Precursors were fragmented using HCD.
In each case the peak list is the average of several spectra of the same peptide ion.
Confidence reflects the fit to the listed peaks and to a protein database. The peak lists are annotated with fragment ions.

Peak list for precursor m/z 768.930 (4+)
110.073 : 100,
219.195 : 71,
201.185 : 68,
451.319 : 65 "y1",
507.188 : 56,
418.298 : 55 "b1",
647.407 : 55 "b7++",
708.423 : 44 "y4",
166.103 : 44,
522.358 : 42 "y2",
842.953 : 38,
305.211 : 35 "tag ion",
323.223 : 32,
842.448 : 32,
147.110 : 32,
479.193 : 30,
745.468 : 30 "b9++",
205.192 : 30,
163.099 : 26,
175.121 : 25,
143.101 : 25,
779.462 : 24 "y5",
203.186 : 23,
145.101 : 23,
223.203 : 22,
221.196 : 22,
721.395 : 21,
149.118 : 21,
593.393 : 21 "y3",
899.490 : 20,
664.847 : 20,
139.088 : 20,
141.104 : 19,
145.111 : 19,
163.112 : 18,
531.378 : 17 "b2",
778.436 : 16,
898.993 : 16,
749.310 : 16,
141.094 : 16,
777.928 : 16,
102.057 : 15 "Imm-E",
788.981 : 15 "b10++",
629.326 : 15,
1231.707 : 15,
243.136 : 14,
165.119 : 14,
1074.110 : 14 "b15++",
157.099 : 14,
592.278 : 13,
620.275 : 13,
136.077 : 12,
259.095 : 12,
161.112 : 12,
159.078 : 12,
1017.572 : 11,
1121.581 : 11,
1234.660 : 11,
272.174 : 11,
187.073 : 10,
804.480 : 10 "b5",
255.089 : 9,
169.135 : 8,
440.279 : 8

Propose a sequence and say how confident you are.
1. (+304.21)-LISADGK(+304.21)PVSPTEENFAN(+0.98)AAK(+304.21) (confidence 0.99)

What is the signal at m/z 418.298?
At m/z 418.298: b1, corresponding to the first residue (L), charge 1+.

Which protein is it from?
Phosphate-binding protein PstS (pstS, P0AG82), residues 234 to 254.